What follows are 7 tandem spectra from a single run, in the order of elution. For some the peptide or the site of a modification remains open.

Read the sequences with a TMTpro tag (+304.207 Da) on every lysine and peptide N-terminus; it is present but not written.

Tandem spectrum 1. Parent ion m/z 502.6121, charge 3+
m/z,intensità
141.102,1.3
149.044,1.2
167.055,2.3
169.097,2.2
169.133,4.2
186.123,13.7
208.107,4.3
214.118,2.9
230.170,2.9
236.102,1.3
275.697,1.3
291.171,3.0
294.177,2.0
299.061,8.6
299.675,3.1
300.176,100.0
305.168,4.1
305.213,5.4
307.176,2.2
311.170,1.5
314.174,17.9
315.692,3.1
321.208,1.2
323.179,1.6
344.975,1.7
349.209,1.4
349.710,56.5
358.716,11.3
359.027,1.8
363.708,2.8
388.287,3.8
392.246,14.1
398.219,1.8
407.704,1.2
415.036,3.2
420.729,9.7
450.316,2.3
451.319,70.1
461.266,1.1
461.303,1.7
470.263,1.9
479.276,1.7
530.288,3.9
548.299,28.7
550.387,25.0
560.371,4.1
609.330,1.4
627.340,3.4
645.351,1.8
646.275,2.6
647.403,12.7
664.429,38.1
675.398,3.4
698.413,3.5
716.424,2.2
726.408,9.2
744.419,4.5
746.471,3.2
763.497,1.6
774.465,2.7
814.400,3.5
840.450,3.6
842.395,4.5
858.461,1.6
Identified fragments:
y2^2: 275.697
tag ion: 305.213
PVN internal: 311.170
b1: 392.246
y1: 451.319
b2-H2O: 461.266
b2: 479.276
b3-H3PO4: 548.299
y2: 550.387
b4-H3PO4: 645.351
b3: 646.275
y3-NH3: 647.403
y3: 664.429
b5-H3PO4: 744.419
y4-NH3: 746.471
y4: 763.497
a5: 814.400
b5: 842.395
b6-H3PO4: 858.461
First choice: SSS[Phospho]PVNVK
Posterior probability: 0.95
Formula: C50[13C]14H111N12[15N]4O22P
Mass error: -0.2 ppm
Explained intensity: 41%
Stretches of unproven order: none

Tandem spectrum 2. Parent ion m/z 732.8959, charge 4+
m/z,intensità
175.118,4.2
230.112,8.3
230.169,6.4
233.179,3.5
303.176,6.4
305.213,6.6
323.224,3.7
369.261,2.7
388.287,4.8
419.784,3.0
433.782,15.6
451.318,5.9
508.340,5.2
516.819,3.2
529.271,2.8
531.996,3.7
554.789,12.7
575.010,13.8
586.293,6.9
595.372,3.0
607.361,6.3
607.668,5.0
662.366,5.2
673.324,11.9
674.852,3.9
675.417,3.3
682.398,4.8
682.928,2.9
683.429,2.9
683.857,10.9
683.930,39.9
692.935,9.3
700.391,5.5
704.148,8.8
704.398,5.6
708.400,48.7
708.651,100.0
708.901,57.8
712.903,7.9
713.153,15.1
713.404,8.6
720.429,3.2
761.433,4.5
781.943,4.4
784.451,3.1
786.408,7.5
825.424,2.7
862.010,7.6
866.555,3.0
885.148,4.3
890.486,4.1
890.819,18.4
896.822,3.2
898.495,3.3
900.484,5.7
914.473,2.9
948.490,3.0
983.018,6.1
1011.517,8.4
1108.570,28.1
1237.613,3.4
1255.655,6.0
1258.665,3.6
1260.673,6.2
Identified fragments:
y1: 175.118
y3: 303.176
tag ion: 305.213
b1^2: 369.261
b2^2: 433.782
b4-H3PO4^2: 516.819
y5: 529.271
y11^2: 554.789
y6: 586.293
b7^3: 607.668
y7: 673.324
precursor-H3PO4^4: 708.400
precursor-H3PO4^4 M+1: 708.651
precursor-H3PO4^4 M+2: 708.901
y8: 786.408
b7-H3PO4^2: 862.010
b2: 866.555
y9: 914.473
y16-H3PO4^2: 983.018
y10: 1011.517
y11: 1108.570
y12: 1237.613
First choice: KEPS[Phospho]KEEPPQLSGPEAGR
Posterior probability: 0.98
Formula: C106[13C]21H210N27[15N]6O42P
Mass error: -1.0 ppm
Explained intensity: 56%
Stretches of unproven order: P3-E6, P14-E15, A16-G17

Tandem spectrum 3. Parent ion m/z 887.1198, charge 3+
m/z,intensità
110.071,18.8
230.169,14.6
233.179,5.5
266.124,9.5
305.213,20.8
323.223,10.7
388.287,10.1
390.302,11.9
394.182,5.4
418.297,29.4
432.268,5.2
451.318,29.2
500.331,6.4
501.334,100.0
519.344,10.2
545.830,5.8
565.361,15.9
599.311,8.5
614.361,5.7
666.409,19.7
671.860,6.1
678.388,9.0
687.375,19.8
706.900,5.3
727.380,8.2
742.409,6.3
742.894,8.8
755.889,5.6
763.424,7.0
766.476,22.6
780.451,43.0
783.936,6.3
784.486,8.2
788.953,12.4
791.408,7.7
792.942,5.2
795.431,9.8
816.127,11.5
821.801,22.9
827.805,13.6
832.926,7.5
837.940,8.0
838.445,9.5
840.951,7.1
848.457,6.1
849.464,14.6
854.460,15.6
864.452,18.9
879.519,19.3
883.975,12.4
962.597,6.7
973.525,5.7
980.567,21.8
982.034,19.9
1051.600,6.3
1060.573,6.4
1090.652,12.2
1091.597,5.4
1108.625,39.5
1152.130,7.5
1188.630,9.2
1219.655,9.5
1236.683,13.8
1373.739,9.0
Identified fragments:
imm H: 110.071
QH internal: 266.124
tag ion: 305.213
a1: 390.302
QHQ internal: 394.182
b1: 418.297
y1: 451.318
b2-H3PO4: 501.334
y2: 565.361
b2: 599.311
y3: 666.409
y10^2: 687.375
b10-H3PO4^2: 727.380
y11-NH3^2: 742.894
b11-H3PO4^2: 755.889
y4-NH3: 763.424
y4: 780.451
b12-H3PO4^2: 791.408
b4: 795.431
y13-NH3^2: 840.951
y13^2: 849.464
precursor-H3PO4^3: 854.460
b5-H3PO4: 864.452
y5: 879.519
y14-H3PO4^2: 883.975
y6: 980.567
y16-H3PO4^2: 982.034
y7: 1051.600
b7-H3PO4: 1060.573
y8-NH3: 1091.597
y8: 1108.625
b8-H3PO4: 1188.630
y9-NH3: 1219.655
y9: 1236.683
y10: 1373.739
First choice: LT[Phospho]PVS[Phospho]PVQHQGATVNTNK
Posterior probability: 0.99
Formula: C97[13C]14H187N27[15N]4O39P2
Mass error: -2.0 ppm
Explained intensity: 70%
Stretches of unproven order: P3-V4, P6-Q8

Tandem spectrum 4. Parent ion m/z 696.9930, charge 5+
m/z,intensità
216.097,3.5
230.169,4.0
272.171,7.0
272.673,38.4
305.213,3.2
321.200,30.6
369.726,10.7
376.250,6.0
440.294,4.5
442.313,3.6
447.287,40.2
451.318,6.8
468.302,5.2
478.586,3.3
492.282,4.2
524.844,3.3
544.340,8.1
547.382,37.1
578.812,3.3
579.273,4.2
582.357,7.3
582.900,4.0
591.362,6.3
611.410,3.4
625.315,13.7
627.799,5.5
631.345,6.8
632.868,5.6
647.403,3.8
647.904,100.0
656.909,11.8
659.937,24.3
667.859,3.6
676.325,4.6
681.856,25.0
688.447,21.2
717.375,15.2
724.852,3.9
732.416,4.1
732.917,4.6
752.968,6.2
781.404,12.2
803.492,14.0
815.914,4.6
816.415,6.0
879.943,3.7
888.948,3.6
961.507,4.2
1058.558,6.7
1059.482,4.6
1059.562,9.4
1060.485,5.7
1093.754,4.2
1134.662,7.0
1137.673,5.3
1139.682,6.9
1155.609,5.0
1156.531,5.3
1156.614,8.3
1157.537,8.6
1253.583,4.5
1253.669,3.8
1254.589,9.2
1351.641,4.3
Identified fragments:
tag ion: 305.213
y7^3: 440.294
y2^2: 442.313
y1: 451.318
b7-H3PO4^2: 492.282
y4^2: 547.382
y5^2: 582.900
y6^2: 611.410
b9^2: 625.315
b10-H3PO4^2: 632.868
y7^2: 659.937
b10^2: 681.856
y8^2: 688.447
b11^2: 717.375
b12-H3PO4^2: 732.416
b12-H3PO4^2 M+1: 732.917
y9^2: 752.968
b12^2: 781.404
y10^2: 803.492
b13-H2O^2: 815.914
b13-H2O^2 M+1: 816.415
b14-H2O^2: 879.943
b14^2: 888.948
y4: 1093.754
First choice: SPRPTS[Phospho]APAIAQSQVTEGPGAPIKK
Posterior probability: 0.55
Close rivals: S[Phospho]PRPTSAPAIAQSQVTEGPGAPIKK - 0.25; SPRPT[Phospho]SAPAIAQSQVTEGPGAPIKK - 0.15
The doubt is over which residue is modified.

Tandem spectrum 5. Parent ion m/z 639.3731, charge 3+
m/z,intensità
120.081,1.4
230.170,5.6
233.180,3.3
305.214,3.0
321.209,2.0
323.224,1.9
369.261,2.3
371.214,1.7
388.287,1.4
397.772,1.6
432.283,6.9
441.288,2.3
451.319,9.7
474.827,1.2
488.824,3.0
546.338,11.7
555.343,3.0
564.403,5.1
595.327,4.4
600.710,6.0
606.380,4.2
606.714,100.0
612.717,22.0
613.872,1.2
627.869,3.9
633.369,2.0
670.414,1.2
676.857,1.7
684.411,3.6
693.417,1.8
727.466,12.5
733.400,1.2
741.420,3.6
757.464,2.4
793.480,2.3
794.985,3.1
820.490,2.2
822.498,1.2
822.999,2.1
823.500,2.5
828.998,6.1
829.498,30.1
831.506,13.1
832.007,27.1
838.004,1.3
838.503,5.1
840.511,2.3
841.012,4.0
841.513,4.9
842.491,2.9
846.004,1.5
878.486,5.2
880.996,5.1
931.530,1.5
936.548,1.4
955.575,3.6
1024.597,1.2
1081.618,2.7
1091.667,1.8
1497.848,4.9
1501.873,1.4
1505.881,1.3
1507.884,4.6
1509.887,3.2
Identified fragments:
tag ion: 305.214
b1^2: 369.261
b2^2: 397.772
b3-H3PO4^2: 432.283
y1: 451.319
b4-H3PO4^2: 488.824
b5-H3PO4^2: 546.338
y2: 564.403
b5^2: 595.327
precursor-H3PO4^3: 606.714
b6-H3PO4^2: 627.869
precursor-H2O^3: 633.369
b6^2: 676.857
b7-H3PO4^2: 684.411
y3: 727.466
b7^2: 733.400
y4: 842.491
y5: 955.575
y6-H3PO4: 1024.597
y7-H3PO4: 1081.618
b5-H3PO4: 1091.667
First choice: KGS[Phospho]LDYLK
Posterior probability: 0.99
Formula: C66[13C]21H146N13[15N]6O25P
Mass error: -1.4 ppm
Explained intensity: 48%
Stretches of unproven order: none

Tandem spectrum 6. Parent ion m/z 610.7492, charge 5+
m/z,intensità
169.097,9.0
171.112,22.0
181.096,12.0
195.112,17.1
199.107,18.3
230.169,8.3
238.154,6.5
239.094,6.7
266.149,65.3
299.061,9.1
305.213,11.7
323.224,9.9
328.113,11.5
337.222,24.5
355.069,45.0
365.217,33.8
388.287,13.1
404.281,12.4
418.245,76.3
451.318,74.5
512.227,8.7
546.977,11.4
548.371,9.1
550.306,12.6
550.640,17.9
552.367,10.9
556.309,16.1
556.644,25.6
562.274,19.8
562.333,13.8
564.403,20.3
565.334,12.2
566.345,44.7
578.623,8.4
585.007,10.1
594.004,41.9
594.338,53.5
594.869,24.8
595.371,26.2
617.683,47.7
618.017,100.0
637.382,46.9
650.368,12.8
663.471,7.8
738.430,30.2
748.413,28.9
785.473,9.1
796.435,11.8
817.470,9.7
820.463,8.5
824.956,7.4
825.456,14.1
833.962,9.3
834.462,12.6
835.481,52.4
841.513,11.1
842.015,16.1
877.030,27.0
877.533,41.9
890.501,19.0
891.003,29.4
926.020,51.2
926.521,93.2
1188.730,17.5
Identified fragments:
APP internal: 266.149
tag ion: 305.213
PPAV internal: 365.217
y5^2: 418.245
y1: 451.318
b9^3: 556.309
b9^3 M+1: 556.644
PPSVLA internal: 565.334
y2: 566.345
b10^3: 594.004
b10^3 M+1: 594.338
b5-H3PO4^2: 594.869
b5-H3PO4^2 M+1: 595.371
b11^3: 617.683
b11^3 M+1: 618.017
y3: 637.382
y4: 738.430
y5-H2O: 817.470
b9-H2O^2: 824.956
b9-H2O^2 M+1: 825.456
b9^2: 833.962
b9^2 M+1: 834.462
y5: 835.481
b10-H3PO4^2: 841.513
b10-H3PO4^2 M+1: 842.015
b11-H3PO4^2: 877.030
b11-H3PO4^2 M+1: 877.533
b10^2: 890.501
b10^2 M+1: 891.003
b11^2: 926.020
b11^2 M+1: 926.521
b5-H3PO4: 1188.730
First choice: KRPES[Phospho]PPSVLAPPAVPTADK
Posterior probability: 0.98
Formula: C116[13C]21H229N28[15N]6O40P
Mass error: -3.2 ppm
Explained intensity: 72%
Stretches of unproven order: K1-V9, P12-V15

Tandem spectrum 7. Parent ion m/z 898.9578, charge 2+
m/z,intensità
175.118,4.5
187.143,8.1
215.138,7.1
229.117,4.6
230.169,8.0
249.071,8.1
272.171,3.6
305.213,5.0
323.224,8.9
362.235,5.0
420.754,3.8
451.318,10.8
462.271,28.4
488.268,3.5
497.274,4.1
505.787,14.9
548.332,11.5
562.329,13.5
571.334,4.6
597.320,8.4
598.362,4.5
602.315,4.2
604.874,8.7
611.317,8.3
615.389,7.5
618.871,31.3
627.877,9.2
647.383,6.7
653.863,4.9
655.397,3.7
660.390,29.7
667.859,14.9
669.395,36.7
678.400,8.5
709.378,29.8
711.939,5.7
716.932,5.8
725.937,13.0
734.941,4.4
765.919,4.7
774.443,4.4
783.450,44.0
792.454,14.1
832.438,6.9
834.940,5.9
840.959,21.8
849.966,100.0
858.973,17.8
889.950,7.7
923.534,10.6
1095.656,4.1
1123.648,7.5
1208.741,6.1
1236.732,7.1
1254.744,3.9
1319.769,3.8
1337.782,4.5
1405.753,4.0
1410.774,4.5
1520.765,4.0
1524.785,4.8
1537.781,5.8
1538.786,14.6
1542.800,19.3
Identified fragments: no ion series assigned
First choice: no peptide assigned

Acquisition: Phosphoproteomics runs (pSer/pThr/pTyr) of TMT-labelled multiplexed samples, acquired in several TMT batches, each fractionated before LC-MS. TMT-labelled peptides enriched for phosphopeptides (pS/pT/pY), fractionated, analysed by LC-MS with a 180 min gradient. Experimental condition: fraction: 1. The sample was digested using trypsin. Spectra were acquired by HCD fragmentation.